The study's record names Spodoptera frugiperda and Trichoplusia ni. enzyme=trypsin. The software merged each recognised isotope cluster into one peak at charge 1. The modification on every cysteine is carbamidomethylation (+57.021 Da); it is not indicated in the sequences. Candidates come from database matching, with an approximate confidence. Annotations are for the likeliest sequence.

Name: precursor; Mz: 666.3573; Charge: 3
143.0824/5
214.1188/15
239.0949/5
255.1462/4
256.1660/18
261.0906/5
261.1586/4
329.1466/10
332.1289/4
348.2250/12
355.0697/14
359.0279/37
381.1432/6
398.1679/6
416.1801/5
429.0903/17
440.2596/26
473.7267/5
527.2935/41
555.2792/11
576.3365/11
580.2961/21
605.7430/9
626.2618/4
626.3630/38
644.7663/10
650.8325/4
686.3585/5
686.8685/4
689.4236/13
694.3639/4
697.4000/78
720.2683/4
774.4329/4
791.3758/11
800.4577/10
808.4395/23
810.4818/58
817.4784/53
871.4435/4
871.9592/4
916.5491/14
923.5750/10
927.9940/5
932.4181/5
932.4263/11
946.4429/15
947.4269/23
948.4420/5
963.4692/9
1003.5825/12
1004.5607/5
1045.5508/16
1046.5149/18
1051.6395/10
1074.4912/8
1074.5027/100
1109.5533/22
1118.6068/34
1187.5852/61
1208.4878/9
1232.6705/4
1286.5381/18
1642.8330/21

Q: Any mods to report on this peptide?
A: No.

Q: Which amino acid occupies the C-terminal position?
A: The residue is arginine (R).

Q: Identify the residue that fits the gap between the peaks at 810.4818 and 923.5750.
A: Taking the difference yields 113.0932, in agreement with leucine or isoleucine (L/I), residue mass 113.0841.

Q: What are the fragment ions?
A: y4 440.26 | y5 527.29 | y6 626.36 | y7 697.40 | y8 810.48 | y9 923.58 | y10 1051.64 | y15 1642.83 | y16²⁺ 871.44 | y17²⁺ 927.99 | b2 143.08 | b3 256.17 | b7 694.36 | b9 946.44 | b9²⁺ 473.73 | b10 1074.49 | b11 1187.59 | b12²⁺ 650.83 | b13²⁺ 686.36 | y2-NH3 255.15

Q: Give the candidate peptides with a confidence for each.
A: AALVSHDHDQLLAVSPAPR
Match confidence: almost certain

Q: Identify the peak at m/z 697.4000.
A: m/z 697.4000, ion y7, the last 7 residues (AVSPAPR), charge 1+.

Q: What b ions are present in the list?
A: b2, b3, b7, b9, b10, b11, b12 and b13.